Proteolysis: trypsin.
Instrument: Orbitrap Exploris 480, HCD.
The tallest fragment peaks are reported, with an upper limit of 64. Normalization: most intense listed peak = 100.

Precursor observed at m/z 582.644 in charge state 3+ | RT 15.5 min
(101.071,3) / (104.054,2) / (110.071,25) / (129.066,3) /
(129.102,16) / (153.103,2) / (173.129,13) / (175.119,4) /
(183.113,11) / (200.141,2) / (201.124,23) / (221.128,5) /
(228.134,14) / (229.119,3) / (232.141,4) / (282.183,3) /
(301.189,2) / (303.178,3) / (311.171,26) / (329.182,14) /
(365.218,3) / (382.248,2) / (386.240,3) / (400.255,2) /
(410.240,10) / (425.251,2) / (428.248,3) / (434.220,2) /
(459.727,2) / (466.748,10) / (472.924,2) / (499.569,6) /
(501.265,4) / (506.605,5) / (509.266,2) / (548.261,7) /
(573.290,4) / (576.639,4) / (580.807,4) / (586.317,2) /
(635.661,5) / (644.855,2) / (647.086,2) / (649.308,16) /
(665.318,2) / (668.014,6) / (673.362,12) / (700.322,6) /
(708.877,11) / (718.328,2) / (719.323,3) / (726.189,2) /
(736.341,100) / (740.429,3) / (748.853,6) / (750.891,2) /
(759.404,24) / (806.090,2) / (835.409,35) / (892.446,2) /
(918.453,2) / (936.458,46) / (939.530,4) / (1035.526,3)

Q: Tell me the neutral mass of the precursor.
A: It is 1744.910 Da, since (m/z − 1.00728) × 3 gives that value.

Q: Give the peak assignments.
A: 175.119 -> y1; 303.178 -> y2; 466.748 -> y8^2; 580.807 -> y10^2; 644.855 -> y11^2; 673.362 -> y12^2; 708.877 -> y13^2; 472.924 -> y13^3; 759.404 -> y14^2; 506.605 -> y14^3; 229.119 -> b2; 586.317 -> b6; 750.891 -> y14-NH3^2; 201.124 -> a2; 576.639 -> precursor-H2O^3; 101.071 -> Imm-Q

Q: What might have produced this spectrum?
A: DITAGKLDGRSSEIQR - 0.99
Probably co-isolated: GAVTVSTNMAGR (2+, m/z 582.29): 129.066 -> b2; 228.134 -> b3; 232.141 -> y2; 329.182 -> b4; 428.248 -> b5; 434.220 -> y4; 548.261 -> y5; 649.308 -> y6; 736.341 -> y7; 835.409 -> y8; 936.458 -> y9; 1035.526 -> y10